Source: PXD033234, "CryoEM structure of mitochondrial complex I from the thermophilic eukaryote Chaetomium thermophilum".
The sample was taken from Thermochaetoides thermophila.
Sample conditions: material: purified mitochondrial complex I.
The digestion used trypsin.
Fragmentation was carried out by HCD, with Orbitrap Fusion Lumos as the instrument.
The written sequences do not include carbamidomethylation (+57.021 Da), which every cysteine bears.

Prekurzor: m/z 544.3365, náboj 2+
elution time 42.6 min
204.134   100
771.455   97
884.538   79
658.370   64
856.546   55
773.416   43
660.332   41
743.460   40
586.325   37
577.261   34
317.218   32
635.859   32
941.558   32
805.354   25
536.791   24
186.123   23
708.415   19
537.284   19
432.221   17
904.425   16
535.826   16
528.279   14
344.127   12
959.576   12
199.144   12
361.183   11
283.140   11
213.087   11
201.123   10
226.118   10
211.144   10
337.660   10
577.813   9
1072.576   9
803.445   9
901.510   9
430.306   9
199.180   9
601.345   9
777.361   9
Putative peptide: RMSILGLLGK, high, 99%
Elemental formula: C48H90N14O12S
Calculated monoisotopic mass: 1086.6583 Da
Explained intensity: 54%
Bond coverage: 5 of 9
Organism: Chaetomium thermophilum
Residues whose order the peaks leave open: R1-L5
Identified fragments:
204.134   100 [y2]
771.455   97 [b7]
884.538   79 [b8]
658.370   64 [b6]
856.546   55 [a8]
773.416   43 [unknown]
660.332   41 [unknown]
743.460   40 [a7]
586.325   37 [unknown]
577.261   34 [unknown]
317.218   32 [y3]
635.859   32 [unknown]
941.558   32 [b9]
805.354   25 [unknown]
536.791   24 [unknown]
186.123   23 [y2-18]
708.415   19 [unknown]
537.284   19 [unknown]
432.221   17 [unknown]
904.425   16 [unknown]
535.826   16 [precursor-17^2+]
528.279   14 [unknown]
344.127   12 [unknown]
959.576   12 [unknown]
199.144   12 [unknown]
361.183   11 [unknown]
283.140   11 [unknown]
213.087   11 [unknown]
201.123   10 [int SI]
226.118   10 [unknown]
211.144   10 [unknown]
337.660   10 [unknown]
577.813   9 [unknown]
1072.576   9 [unknown]
803.445   9 [unknown]
901.510   9 [unknown]
430.306   9 [y4]
199.180   9 [unknown]
601.345   9 [b5]
777.361   9 [unknown]